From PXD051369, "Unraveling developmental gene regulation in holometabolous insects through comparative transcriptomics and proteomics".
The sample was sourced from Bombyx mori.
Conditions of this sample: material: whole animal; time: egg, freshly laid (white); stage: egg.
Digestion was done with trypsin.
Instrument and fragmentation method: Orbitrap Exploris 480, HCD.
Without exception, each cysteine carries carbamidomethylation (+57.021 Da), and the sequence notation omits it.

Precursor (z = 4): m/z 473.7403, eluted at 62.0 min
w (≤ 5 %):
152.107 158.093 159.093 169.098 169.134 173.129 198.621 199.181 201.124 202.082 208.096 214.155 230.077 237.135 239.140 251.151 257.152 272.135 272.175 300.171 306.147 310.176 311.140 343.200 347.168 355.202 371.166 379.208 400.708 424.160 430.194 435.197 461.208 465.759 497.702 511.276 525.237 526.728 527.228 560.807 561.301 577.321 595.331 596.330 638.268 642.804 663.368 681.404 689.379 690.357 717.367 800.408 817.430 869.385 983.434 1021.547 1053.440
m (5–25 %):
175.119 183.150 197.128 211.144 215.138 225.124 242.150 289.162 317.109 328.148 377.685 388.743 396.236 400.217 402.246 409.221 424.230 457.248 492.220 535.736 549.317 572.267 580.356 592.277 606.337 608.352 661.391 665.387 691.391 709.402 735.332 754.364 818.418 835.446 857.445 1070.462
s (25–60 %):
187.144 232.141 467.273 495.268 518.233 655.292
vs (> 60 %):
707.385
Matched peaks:
y1 +R 175.119
y2 +G 232.141
y3 +D 347.168
y4 +N 461.208
y5 +G 518.233
y6 +H 655.292
y6²⁺ 328.148
y7 +V 754.364
y7²⁺ 377.685
y8 +D 869.385
y8²⁺ 435.197
y9 +N 983.434
y9²⁺ 492.220
y10 +S 1070.462
y10²⁺ 535.736
y11²⁺ +L 592.277
y12²⁺ +T 642.804
b4 424.230
b5 +A 495.268
b6 +L 608.352
b7 +T 709.402
b7²⁺ 355.202
y1-NH3 158.093
y6-NH3 638.268
y10-NH3 1053.440
y10-H2O²⁺ 526.728
y10-NH3²⁺ 527.228
b7-H2O 691.391
a4 396.236
a5 467.273
a6 580.356
a7 681.404
GLA internal 242.150
SND internal 317.109
HGND internal 424.160
LSND internal 430.194
Best candidate: RD(-h2o)GLALTLSNDVHGNDGR
Certainty: leaning
Neutral mass: 1890.932 Da